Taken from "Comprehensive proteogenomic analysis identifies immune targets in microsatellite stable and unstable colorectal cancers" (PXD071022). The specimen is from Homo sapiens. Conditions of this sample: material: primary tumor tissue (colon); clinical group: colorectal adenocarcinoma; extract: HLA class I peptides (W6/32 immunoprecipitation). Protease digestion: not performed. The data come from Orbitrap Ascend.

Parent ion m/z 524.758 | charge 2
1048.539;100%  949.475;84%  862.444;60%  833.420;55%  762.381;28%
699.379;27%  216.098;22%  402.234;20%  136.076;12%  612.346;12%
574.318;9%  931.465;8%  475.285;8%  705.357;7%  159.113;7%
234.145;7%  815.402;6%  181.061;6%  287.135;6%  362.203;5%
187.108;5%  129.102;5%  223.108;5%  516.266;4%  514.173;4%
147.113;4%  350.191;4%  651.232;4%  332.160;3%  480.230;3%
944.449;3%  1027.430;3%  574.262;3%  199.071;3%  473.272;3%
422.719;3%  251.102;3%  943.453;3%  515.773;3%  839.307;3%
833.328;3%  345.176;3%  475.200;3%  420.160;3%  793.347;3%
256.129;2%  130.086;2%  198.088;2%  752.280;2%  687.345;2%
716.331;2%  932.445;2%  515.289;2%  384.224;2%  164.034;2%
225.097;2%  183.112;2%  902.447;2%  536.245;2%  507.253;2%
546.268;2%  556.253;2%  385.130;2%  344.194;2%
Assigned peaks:
m/z 147.11: y1
m/z 402.23: y4
m/z 473.27: y5
m/z 574.32: y6
m/z 705.36: y7
m/z 762.38: y8
m/z 833.42: y9
m/z 216.10: b2
m/z 287.14: b3
m/z 475.20: b5
m/z 129.10: y1-H2O
m/z 130.09: y1-NH3
m/z 384.22: y4-H2O
m/z 687.35: y7-H2O
m/z 815.40: y9-H2O
m/z 944.45: y10-NH3
m/z 198.09: b2-H2O
m/z 199.07: b2-NH3
m/z 256.13: internal PGT
Top candidate: SQAGMTAPGTK (prob. 99%)
PTMs: none; Elemental formula: C42H73N13O16S; Bond coverage: 7 of 10; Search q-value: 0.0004; Protein match: Calponin-1 (CNN1, P51911); Location: 215-225; Species: Homo sapiens